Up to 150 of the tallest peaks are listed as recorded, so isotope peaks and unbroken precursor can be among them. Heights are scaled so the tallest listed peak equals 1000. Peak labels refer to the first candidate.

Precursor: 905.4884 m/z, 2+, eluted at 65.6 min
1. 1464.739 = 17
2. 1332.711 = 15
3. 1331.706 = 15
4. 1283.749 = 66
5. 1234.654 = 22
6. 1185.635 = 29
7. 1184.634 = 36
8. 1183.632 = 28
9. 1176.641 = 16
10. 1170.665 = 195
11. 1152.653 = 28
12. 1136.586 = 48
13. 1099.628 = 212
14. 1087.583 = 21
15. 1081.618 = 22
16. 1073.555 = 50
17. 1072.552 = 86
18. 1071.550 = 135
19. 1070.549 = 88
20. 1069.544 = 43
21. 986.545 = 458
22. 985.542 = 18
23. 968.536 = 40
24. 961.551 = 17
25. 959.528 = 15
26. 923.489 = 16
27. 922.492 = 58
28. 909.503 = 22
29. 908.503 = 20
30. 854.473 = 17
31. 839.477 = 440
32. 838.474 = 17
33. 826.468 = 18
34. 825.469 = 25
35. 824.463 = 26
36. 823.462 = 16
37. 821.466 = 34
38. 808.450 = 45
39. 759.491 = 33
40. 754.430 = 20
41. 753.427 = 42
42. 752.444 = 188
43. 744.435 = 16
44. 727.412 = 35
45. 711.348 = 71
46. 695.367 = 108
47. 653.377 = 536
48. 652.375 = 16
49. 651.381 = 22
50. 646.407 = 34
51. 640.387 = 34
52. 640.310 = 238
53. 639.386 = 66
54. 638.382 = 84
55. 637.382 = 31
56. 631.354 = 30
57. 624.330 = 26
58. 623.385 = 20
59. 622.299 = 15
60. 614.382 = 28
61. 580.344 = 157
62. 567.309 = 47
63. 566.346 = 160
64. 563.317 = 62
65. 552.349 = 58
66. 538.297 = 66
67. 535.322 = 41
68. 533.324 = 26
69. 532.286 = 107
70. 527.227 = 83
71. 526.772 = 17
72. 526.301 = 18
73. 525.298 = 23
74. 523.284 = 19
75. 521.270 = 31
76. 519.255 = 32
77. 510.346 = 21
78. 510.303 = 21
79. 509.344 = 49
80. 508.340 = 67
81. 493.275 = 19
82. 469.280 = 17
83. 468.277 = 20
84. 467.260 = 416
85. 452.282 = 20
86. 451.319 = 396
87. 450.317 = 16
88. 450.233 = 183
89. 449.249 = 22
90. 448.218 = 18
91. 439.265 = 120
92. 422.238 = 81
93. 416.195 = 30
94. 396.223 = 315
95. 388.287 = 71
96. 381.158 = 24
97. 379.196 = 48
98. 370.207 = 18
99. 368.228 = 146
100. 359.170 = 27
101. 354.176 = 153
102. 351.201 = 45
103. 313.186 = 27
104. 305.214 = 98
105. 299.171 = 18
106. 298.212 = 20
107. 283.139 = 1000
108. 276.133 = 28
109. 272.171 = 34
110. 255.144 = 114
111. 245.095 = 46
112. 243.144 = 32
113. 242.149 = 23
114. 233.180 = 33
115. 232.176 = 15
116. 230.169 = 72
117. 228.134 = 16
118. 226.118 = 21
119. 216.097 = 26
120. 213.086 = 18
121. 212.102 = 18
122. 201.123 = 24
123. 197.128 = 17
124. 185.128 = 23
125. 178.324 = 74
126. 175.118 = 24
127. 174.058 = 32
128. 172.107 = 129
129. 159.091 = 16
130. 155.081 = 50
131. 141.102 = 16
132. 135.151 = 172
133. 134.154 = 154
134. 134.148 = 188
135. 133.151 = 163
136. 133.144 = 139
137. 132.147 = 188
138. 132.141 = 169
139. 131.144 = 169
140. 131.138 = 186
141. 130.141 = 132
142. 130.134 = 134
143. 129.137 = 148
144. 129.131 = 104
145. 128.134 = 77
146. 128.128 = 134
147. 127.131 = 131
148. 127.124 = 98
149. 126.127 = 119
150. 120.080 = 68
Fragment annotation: y1 +K[TMTpro] (451.32), y2 +D (566.35), y3 +S (653.38), y4 +V (752.44), y5 +S (839.48), y6 +F (986.55), y7 +L (1099.63), y8 +A (1170.67), y9 +L (1283.75), b1 +[Acetyl]-M (174.06), b2 +A (245.10), b5 +PGQ (527.23), b6 +L (640.31), b7 +A (711.35), y5-H2O (821.47), y6-H2O (968.54), y7-H2O (1081.62), y8-H2O (1152.65), b4-H2O (381.16), b6-H2O (622.30), internal APG (226.12), internal PGQ (283.14), internal LAL (298.21), internal GQL (299.17), internal QLA (313.19), internal APGQ (354.18), internal GQLA (370.21), internal PGQL (396.22), internal PGQLA (467.26), internal PGQLAL (580.34), imm. F (120.08), tag ion (305.21), tag reporter (126.13), tag reporter (127.12), tag reporter (127.13), tag reporter (128.13), tag reporter (128.13), tag reporter (129.13), tag reporter (129.14), tag reporter (130.13), tag reporter (130.14), tag reporter (131.14), tag reporter (131.14), tag reporter (132.14), tag reporter (132.15), tag reporter (133.14), tag reporter (133.15), tag reporter (134.15), tag reporter (134.15), tag reporter (135.15)
Rank 1: [Acetyl]-MAPGQLALFSVSDK[TMTpro] [0.99]
Modified residues: acetylation on the N-terminus and a TMTpro tag on K14
Formula: C75[13C]7H133N17[15N]2O24S
Theoretical neutral mass: 1808.9667 Da
Mass error: -2.5 ppm
Intensity explained: 67%
Backbone bonds with an ion: 11 of 13
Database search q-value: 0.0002
Species: Homo sapiens
Measured neutral mass: 1808.962 Da

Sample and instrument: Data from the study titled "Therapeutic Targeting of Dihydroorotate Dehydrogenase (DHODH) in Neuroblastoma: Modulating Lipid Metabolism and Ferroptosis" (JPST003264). Origin (species): Homo sapiens. Cells lysed in SDC/SLS phase-transfer buffer, reduced, alkylated, Lys-C/trypsin digested, TMTpro 18-plex labelled, pooled, high-pH reversed-phase fractionated into 8 fractions; nano-LC C18 50 min gradient, Orbitrap Fusion Lumos DDA HCD MS2. Peptides were generated by digestion with trypsin. MS2 spectra: HCD, acquired on Orbitrap Fusion Lumos.